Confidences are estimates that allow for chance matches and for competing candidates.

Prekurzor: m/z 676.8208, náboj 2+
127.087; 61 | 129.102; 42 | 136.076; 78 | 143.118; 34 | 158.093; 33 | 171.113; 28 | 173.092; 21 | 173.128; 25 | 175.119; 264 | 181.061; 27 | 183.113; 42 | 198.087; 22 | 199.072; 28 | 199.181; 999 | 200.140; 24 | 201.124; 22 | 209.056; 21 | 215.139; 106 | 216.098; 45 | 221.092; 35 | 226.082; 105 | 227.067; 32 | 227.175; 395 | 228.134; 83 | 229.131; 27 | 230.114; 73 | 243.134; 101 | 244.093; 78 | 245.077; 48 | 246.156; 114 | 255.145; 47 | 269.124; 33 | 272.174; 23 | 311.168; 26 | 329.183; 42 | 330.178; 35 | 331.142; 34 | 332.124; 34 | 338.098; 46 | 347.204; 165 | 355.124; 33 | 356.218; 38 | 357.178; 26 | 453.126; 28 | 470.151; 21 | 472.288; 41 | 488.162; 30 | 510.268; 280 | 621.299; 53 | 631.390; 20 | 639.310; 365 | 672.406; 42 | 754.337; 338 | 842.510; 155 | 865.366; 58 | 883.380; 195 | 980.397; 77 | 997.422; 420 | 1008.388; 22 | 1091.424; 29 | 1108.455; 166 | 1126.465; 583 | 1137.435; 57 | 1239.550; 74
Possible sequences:
#1 LLENEDEYTAR (99%)
Calculated monoisotopic mass: 1351.6256 Da; Error: +1.1 ppm; Intensity explained: 80%; Backbone bonds with an ion: 10 of 10; Protein: non-specific protein-tyrosine kinase (PTSG_10481, F2UPS8); Residues: 414-424; Protein's organism: Salpingoeca rosetta; Neutral mass: 1351.627 Da
Fragment annotation:
y1 175.119
y2 246.156
y3 347.204
y4 510.268
y5 639.310
y6 754.337
y7 883.380
y8 997.422
y9 1126.465
y10 1239.550
b2 227.175
b3 356.218
y1-NH3 158.093
y2-NH3 229.131
y3-NH3 330.178
y5-H2O 621.299
y7-H2O 865.366
y8-NH3 980.397
y9-H2O 1108.455
a2 199.181
int TA 173.092
int LE-CO 215.139
int EN-CO 216.098
int EN-H2O 226.082
int ED-H2O 227.067
int LE 243.134
int EN 244.093
int ED 245.077
int LEN 357.178
int ENED 488.162
imm(Y) 136.076

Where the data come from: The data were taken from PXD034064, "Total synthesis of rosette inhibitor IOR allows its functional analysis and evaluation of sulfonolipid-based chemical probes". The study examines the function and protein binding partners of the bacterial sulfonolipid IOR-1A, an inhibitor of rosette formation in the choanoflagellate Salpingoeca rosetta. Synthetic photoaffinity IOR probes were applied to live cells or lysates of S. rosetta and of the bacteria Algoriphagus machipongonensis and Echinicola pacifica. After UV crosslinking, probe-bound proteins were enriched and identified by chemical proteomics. enzyme=trypsin.